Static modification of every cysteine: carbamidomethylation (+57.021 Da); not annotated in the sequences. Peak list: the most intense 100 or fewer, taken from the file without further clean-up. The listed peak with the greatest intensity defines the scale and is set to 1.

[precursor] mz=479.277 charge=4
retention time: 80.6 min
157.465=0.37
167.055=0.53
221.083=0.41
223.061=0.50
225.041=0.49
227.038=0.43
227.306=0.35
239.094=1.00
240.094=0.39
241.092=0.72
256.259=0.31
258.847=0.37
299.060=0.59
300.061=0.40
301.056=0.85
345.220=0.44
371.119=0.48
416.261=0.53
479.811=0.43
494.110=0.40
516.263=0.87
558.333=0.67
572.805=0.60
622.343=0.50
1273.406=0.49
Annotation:
345.220: y3
416.261: y4
558.333: y6
516.263: b9(2+)
572.805: b10(2+)
622.343: b11(2+)
Suggested sequence: KLRDGQFDAIVLAAAGLR
Confidence in the match: 0.90
PTMs: none
Elemental formula: C85H144N26O24
Bond coverage: 6 of 17
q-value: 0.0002
Taxon: Nitrospira moscoviensis

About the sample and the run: The specimen is from Nitrospira moscoviensis. The sample: run type: fraction series; strain: M-1; genome: NZ_CP011801.1; material: cells; medium: NOB mineral salts medium with nitrite; setting: membrane bioreactor, steady state; extract: soluble protein fraction, high pH reversed-phase fractionated; fraction: high pH fraction 7. Protease for the digest: trypsin. Mass spectrometer used: Q Exactive.